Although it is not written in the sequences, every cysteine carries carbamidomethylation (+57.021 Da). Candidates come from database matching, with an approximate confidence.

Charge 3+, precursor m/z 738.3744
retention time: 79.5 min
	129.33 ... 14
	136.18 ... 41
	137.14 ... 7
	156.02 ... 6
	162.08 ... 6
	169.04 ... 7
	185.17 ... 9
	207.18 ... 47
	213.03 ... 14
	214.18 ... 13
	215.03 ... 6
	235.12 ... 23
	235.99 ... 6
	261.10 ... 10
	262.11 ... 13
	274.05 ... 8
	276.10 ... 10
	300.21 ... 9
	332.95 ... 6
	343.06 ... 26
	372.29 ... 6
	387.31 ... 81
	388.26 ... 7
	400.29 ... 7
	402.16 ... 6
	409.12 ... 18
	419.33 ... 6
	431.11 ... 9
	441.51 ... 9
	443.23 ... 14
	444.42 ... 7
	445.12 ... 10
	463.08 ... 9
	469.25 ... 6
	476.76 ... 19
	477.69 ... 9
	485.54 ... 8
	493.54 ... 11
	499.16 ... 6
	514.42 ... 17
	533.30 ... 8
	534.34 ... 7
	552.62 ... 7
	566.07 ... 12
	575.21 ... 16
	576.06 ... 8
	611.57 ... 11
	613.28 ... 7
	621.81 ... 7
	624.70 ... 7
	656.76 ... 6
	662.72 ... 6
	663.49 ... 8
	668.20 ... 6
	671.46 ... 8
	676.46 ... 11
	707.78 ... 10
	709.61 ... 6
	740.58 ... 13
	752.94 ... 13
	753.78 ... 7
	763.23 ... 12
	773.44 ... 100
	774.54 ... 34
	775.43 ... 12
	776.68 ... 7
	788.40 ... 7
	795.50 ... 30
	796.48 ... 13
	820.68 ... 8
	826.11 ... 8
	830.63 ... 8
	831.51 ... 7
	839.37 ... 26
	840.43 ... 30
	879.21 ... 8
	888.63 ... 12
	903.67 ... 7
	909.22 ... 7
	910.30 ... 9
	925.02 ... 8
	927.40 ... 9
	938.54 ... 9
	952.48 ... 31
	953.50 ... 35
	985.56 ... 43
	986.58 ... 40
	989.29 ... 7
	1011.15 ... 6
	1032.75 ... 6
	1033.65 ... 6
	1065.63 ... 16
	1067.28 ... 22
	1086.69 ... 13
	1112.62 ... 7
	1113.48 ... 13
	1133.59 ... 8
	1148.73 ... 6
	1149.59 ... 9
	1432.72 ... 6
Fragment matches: 676.46 [y6]; 773.44 [y7 +P]; 387.31 [y7^2]; 985.56 [y9 +PD]; 493.54 [y9^2]; 575.21 [y10^2 +Y]; 443.23 [b4]; 839.37 [b8]; 952.48 [b9 +I]; 476.76 [b9^2]; 1065.63 [b10 +L]; 533.30 [b10^2]; 663.49 [b12^2 +YP]; 262.11 [b3-H2O]; 1011.15 [b19-H2O^2]; 136.18 [immonium Y]; 774.54 [y7+i]
Peptide call: AAHYAPLDILYPDPGFEPAR (confidence 0.99)
Modified residues: none | Elemental formula: C104H149N25O29 | Bonds covered: 8 of 19 | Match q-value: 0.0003

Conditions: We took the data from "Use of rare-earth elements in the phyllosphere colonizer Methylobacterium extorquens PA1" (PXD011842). Biological source: Methylorubrum extorquens PA1. Conditions of this sample: strain: PA1; material: bacterial cells. Protein digestion was performed with trypsin. Mass spectrometer: Orbitrap Fusion. Fragmentation method: HCD. The fragment scans are low resolution (about ±0.5 m/z).